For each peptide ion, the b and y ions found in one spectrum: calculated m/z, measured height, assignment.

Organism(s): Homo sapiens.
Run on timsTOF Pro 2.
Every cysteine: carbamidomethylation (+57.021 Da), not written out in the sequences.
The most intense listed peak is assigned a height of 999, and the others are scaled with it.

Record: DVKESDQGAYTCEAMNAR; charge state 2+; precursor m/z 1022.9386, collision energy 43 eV
360.199 89 y3
472.240 446 b4
491.239 357 y4
559.272 874 b5
562.277 767 y5
674.299 999 b6
691.319 392 y6
930.416 410 b9
952.398 187 y8
1115.461 241 y9
1186.498 214 y10
1243.519 285 y11
1371.578 116 y12
1573.637 98 y14
1685.678 178 b15

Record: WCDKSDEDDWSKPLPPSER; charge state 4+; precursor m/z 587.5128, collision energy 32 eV
391.194 500 y3
488.246 999 y4
585.299 599 y5
795.436 555 y7
1010.563 710 y9

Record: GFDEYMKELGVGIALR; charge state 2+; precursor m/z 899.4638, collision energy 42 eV
288.203 197 y2
320.124 220 b3
359.240 212 y3
449.167 904 b4
472.324 322 y4
529.346 425 y5
612.230 598 b5
628.414 173 y6
685.436 999 y7
743.271 205 b6
798.520 338 y8
871.365 354 b7
927.562 551 y9
1000.408 315 b8
1055.657 87 y10
1113.492 165 b9
1186.698 527 y11
1269.582 126 b11
1349.761 181 y12
1439.688 189 b13
1478.804 291 y13
1510.725 87 b14

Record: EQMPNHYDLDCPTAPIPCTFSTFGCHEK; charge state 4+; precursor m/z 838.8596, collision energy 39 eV
258.108 534 b2
413.214 318 y3
439.695 613 y7(2+)
564.743 488 b9(2+)
573.245 749 y4
607.269 250 y10(2+)
630.266 125 y5
687.284 772 y11(2+)
735.811 556 y12(2+)
737.304 999 b6
777.335 488 y6
840.879 613 y14(2+)
876.398 624 y15(2+)
878.383 159 y7
900.367 284 b7
965.415 397 y8
975.448 647 y17(2+)
1015.394 545 b8
1112.483 284 y9
1128.478 511 b9
1213.531 295 y10
1243.505 340 b10
1373.561 114 y11
1403.536 670 b11
1470.608 125 b25(2+)
1470.614 522 y12

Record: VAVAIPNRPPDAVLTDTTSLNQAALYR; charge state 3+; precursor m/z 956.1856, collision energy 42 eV
270.181 542 b3
338.182 356 y2
341.218 999 b4
451.266 245 y3
454.302 500 b5
518.283 567 y9(2+)
522.303 474 y4
565.819 364 b11(2+)
568.807 457 y10(2+)
593.341 203 y5
601.338 449 b12(2+)
619.330 254 y11(2+)
650.872 440 b13(2+)
707.414 330 b14(2+)
721.399 195 y6
727.368 372 y13(2+)
783.910 364 y14(2+)
815.452 186 b16(2+)
821.499 372 b8
835.442 457 y7
865.975 584 b17(2+)
948.526 508 y8
960.015 93 b19(2+)
1023.529 737 y19(2+)
1035.558 593 y9
1101.579 567 y20(2+)
1130.632 500 b11
1136.606 432 y10
1137.608 212 b22(2+)
1173.127 110 b23(2+)
1201.669 85 b12
1207.127 559 y22(2+)
1208.645 593 b24(2+)
1237.654 347 y11
1263.669 364 y23(2+)
1265.187 237 b25(2+)
1299.188 110 y24(2+)
1300.737 186 b13
1348.722 93 y25(2+)
1352.680 169 y12
1413.821 93 b14
1453.728 93 y13
1629.896 449 b16

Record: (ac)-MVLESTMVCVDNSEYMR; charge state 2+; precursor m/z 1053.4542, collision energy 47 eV
273.127 338 b2
306.159 250 y2
386.211 984 b3
469.223 323 y3
515.253 999 b4
598.265 823 y4
602.285 147 b5
685.297 749 y5
703.333 705 b6
799.340 294 y6
914.367 470 y7
933.442 896 b8
1013.436 661 y8
1173.466 720 y9
1272.535 162 y10
1403.575 617 y11
1504.623 309 y12